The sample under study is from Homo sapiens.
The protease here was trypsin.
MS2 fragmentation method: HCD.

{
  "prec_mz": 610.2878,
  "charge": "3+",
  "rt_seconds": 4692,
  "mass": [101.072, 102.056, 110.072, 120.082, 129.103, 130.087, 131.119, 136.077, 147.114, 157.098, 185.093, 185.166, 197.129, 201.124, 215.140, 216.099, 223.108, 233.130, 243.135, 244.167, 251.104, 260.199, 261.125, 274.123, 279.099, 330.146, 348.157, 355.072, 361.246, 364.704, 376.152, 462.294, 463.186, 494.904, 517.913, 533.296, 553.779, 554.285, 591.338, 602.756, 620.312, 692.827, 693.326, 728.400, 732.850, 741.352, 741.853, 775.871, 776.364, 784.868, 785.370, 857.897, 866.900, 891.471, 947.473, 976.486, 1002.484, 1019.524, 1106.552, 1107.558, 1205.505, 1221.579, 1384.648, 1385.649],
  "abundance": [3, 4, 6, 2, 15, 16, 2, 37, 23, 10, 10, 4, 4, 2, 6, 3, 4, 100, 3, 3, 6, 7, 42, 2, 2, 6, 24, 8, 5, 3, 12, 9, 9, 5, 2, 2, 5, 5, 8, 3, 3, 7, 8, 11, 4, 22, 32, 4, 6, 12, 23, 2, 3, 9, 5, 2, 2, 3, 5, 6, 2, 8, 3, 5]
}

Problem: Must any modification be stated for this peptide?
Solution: No reportable modification.

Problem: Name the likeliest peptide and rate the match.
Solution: PYSPYDSQYHETTLK (99%)

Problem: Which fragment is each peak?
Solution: y1 147.114, y2 260.199, y3 361.246, y4 462.294, y5 591.338, y6 728.400, y6 2+ 364.704, y7 891.471, y8 1019.524, y9 1106.552, y9 2+ 553.779, y10 1221.579, y11 1384.648, y11 2+ 692.827, y12 2+ 741.352, y13 2+ 784.868, b2 261.125, b3 348.157, y1-H2O 129.103, y1-NH3 130.087, y8-NH3 1002.484, y12-NH3 2+ 732.850, y13-H2O 2+ 775.871, y13-NH3 2+ 776.364, y14-NH3 2+ 857.897, b3-H2O 330.146, a2 233.130, internal SP-CO 157.098, internal SP 185.093, internal TL-H2O 197.129, internal TL 215.140, internal SQ 216.099, internal YS-CO 223.108, internal YS 251.104, internal YD 279.099, internal PYD 376.152, internal SPYD 463.186, immonium Q 101.072, immonium E 102.056, immonium H 110.072, immonium Y 136.077, y9 2+ M+1 554.285, y11 2+ M+1 693.326, y12 2+ M+1 741.853, y13 2+ M+1 785.370, y9 M+1 1107.558, y11 M+1 1385.649

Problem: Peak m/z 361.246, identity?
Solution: mz=361.246; ion=y3; description=the last 3 residues (TLK), charge 1+

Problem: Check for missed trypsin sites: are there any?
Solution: No, none.

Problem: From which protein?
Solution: Lysophosphatidic acid phosphatase type 6 (ACP6, Q9NPH0), residues 102 to 116.

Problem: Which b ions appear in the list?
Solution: b2 and b3.